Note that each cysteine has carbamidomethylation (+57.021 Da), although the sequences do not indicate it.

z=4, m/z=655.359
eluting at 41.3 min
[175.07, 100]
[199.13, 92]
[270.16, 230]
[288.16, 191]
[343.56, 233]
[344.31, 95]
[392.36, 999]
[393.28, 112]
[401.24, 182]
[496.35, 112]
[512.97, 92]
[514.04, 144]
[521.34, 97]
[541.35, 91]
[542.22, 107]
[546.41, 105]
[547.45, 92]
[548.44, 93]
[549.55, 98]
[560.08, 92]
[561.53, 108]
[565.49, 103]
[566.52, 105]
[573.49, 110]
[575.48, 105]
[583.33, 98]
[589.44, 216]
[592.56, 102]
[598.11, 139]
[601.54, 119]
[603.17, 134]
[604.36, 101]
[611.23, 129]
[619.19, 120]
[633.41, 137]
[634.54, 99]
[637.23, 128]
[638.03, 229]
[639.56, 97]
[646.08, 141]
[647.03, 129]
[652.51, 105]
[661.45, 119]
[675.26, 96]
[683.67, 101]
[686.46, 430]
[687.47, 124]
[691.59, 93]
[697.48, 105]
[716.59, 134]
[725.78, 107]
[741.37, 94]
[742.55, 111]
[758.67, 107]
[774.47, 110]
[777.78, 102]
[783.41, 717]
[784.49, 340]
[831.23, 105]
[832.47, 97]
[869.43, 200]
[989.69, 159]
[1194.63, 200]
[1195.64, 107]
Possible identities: {"SSILIKPSESVEKNSHVPPAETIR": "confident, 98%"}
Molecular formula: C114H192N32O38
Calculated mass: 2617.4075 Da
Observed mass: 2617.407 Da
Annotation: 175.07 y1 or b2, 270.16 b3-H2O or y2-H2O, 288.16 y2 or b3, 392.36 y7^2+, 401.24 b4, 496.35 b5-H2O, 589.44 y5, 686.46 y6, 687.47 y6 iso1, 777.78 y21^3+ or b22^3+, 783.41 y7, 784.49 y7 iso1, 869.43 b16^2+

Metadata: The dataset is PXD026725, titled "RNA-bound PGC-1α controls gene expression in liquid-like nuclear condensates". The specimen is from Mus musculus. Protein cleavage by trypsin. Fragments were measured at unit resolution, so match them within 0.5 m/z.